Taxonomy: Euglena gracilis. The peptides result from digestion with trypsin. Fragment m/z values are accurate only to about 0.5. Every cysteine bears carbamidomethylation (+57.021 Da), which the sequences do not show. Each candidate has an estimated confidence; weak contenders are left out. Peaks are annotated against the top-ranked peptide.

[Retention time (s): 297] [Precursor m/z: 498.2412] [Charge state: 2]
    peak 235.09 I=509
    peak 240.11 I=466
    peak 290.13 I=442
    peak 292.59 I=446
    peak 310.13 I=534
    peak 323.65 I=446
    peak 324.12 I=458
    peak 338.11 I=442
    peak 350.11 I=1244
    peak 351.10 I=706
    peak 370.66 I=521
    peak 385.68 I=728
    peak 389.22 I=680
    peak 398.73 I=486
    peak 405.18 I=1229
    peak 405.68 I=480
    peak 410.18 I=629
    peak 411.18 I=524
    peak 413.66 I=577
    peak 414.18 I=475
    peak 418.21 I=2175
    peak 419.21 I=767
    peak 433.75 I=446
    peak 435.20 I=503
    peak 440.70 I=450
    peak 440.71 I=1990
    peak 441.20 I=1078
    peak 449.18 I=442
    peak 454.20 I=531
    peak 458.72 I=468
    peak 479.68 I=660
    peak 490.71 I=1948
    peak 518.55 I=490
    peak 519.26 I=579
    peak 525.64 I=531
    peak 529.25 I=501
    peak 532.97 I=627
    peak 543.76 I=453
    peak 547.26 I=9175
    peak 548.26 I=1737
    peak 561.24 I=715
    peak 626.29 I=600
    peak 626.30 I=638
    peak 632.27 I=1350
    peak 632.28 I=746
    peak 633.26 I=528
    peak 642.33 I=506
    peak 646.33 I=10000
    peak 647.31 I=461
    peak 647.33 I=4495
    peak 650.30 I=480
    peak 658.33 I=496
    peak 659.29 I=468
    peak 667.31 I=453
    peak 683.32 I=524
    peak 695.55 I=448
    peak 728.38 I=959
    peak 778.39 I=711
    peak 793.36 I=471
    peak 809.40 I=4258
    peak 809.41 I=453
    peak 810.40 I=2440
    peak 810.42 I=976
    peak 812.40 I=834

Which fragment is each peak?
y2 (290.13) | b3 (350.11) | y6++ (405.18) | y3 (418.21) | y3 iso1 (419.21) | y7++ (440.71) | b4 (449.18) | y4-H2O (529.25) | y4 (547.26) | y4 iso1 (548.26) | y5 (646.33) | y5 iso1 (647.31) | y6 (809.40)

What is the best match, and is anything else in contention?
DAYVEKDR (prob. 0.99)

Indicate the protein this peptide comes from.
Ribulose bisphosphate carboxylase large chain (rbcL, P00878), residues 351 to 358.

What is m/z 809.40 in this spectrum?
The signal at m/z 809.40 is annotated y6: the last 6 residues (YVEKDR), charge 1+.